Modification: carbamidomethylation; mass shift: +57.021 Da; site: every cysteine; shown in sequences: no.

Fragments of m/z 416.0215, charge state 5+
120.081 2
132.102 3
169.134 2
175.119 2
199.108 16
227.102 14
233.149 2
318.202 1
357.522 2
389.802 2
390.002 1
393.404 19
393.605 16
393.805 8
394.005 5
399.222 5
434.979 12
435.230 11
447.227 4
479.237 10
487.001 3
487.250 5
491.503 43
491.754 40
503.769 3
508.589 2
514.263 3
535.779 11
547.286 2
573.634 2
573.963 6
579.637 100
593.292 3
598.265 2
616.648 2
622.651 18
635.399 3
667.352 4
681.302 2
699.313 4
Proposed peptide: IPEPVRQADICSREHIR, secure
PTMs: only the fixed ones | Elemental formula: C87H146N30O27S | Monoisotopic mass: 2075.0694 Da | Matched intensity: 61% | Cleavages seen: 10 of 16 | Measured neutral mass: 2075.071 Da | Order not fixed by the main ion series: R6-A8, S12-I16
Assignments:
175.119  y1
199.108  PE-CO internal
227.102  PE internal
357.522  y8(3+)
393.404  y16(5+)
393.605  y16(5+) M+1
393.805  y16(5+) M+2
394.005  y16(5+) M+3
399.222  y6(2+)
479.237  y7(2+)
503.769  b9(2+)
514.263  y12(3+)
535.779  y8(2+)
547.286  y13(3+)
579.637  y14(3+)
593.292  y9(2+)
622.651  y15(3+)
667.352  PVRQAD internal

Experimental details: Recorded for this sample: run type: standard. MS/MS fragmentation: HCD. The peptides are synthetic standards.